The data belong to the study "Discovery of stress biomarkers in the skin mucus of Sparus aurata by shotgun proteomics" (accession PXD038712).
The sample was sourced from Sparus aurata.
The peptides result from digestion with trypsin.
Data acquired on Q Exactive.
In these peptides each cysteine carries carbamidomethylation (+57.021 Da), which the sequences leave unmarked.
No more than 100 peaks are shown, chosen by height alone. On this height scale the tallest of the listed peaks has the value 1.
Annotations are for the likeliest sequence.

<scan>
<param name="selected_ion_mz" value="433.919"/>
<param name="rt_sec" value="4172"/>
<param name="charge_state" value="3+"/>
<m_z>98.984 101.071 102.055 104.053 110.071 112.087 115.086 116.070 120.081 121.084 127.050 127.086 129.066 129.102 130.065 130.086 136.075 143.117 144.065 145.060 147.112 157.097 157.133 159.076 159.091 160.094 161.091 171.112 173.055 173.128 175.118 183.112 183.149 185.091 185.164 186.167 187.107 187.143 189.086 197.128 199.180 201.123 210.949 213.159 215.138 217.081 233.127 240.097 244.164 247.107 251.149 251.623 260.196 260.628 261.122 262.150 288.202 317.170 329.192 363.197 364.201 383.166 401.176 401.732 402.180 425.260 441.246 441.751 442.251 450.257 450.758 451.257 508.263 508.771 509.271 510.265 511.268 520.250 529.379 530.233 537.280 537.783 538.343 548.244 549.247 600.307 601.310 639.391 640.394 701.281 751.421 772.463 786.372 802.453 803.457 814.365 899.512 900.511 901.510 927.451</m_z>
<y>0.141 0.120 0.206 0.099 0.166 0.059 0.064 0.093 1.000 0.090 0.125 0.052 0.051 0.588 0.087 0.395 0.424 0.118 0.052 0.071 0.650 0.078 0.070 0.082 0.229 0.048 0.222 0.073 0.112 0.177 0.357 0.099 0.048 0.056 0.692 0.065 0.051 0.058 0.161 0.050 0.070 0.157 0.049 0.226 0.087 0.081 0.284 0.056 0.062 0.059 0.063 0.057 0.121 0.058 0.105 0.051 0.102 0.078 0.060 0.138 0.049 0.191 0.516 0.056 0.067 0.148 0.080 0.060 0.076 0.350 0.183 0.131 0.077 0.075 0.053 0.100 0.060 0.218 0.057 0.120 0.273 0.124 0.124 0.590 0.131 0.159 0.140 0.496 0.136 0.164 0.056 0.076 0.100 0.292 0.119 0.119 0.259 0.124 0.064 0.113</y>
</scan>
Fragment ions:
imm H: 110.071
imm R-NH3: 112.087
imm Y: 136.075
y1: 175.118
a2: 185.164
a2+i: 186.167
b2: 213.159
y2: 288.202
y9^3: 363.197
y6^2: 401.732
y3: 425.260
y7-H2O^2: 441.246
y7-H2O^2+i: 441.751
y7^2: 450.257
y7^2+i: 450.758
y7^2+2i: 451.257
y4: 538.343
y5: 639.391
y5+i: 640.394
y6: 802.453
y6+i: 803.457
y7: 899.512
y7+i: 900.511
y7+2i: 901.510
Assignment: IVTSPYTIHLR - near certain, 99%
Mods: none | Elemental formula: C60H98N16O16 | Explained intensity: 31% | Bond coverage: 8 of 10 | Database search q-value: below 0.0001 | Measured neutral mass: 1298.735 Da | Residues the ladder does not order: I1-V2, T3-S4